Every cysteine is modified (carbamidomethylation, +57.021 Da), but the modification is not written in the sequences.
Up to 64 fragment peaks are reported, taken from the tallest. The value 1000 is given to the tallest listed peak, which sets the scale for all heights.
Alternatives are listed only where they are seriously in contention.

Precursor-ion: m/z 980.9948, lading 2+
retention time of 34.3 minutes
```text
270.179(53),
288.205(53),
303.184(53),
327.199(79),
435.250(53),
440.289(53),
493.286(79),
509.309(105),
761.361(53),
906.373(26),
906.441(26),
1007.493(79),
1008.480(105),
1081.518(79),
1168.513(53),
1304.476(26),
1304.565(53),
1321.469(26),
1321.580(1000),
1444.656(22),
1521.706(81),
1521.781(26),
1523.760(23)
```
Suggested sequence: GVLGLSIPGCPTTFEEQR
Est. probability: 90%
Chemical formula: C85H137N23O28S
Precursor error: +1.3 ppm
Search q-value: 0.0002
Protein match: Legumin J-like (LOC101501269, A0A1S2XVG1)
Taxon: Cicer arietinum
Measured neutral mass: 1959.975 Da
Peak assignments:
mz,ion
270.179,b3
327.199,b4
440.289,b5
509.309,b6-18
761.361,y13^2+
1007.493,y8
1304.565,y11-17
1321.580,y11
1521.706,y13

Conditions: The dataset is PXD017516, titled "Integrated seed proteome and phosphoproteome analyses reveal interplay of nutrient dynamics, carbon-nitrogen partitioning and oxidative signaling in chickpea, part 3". The sample under study is from Cicer arietinum. The proteins had been digested by trypsin. Run on TripleTOF 6600.